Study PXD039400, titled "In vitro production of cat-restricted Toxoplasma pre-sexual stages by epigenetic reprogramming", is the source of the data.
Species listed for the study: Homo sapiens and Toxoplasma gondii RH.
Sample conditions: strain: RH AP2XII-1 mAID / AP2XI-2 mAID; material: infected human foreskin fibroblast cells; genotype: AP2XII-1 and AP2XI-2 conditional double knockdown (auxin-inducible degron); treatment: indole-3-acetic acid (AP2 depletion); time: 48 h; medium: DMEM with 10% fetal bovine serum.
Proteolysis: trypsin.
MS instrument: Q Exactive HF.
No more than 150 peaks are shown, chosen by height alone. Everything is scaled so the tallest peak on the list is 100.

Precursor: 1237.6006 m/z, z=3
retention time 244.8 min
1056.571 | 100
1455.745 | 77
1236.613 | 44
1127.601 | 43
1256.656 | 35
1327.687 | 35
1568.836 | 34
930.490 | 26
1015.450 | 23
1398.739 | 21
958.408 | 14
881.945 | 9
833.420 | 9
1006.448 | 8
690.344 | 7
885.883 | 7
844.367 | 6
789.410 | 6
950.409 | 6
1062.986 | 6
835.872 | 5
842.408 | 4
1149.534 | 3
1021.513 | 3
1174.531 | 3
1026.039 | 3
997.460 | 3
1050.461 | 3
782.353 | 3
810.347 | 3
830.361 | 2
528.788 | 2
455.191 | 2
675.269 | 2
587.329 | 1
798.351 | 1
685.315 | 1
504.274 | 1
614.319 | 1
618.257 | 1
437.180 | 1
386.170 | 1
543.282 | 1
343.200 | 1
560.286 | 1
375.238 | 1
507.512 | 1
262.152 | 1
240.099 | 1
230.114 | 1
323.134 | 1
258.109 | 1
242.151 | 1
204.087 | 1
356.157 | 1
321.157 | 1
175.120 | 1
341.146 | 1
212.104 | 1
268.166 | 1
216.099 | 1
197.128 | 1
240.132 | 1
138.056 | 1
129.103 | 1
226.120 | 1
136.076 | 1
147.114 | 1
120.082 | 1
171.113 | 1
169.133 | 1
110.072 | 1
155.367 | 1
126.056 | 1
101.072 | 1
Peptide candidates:
- AGEQEGEKEETNGQAETQLLLGAAEAPGLVGEEISR (high, 90%)
Modifications: none
Formula: C154H252N44O62
Theoretical neutral mass: 3709.7919 Da
Precursor mass error: -3.2 ppm
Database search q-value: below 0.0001
Taxon: Toxoplasma gondii
Neutral mass: 3709.780 Da
Order not fixed by the main ion series: A1-E3, E5-E9, E10-E16, T17-L19, P27-L29, G31-E32
Interpreted peaks:
101.07	a2
171.11	internal LG
175.12	y1
216.10	internal TN
226.12	internal APG
230.11	a3
240.10	b3-H2O
242.15	internal QL
258.11	b3
262.15	y2
268.17	internal PGL
343.20	internal TQL
375.24	y3
386.17	b4
504.27	y4
528.79	y10^2
690.34	y6
789.41	y7
844.37	b16^2
885.88	b17-H2O^2
950.41	b18-NH3^2
958.41	b9
1006.45	b19-H2O^2
1015.45	b19^2
1056.57	y10
1062.99	b20-H2O^2
1127.60	y11
1256.66	y12
1327.69	y13
1398.74	y14
1455.75	y15
1568.84	y16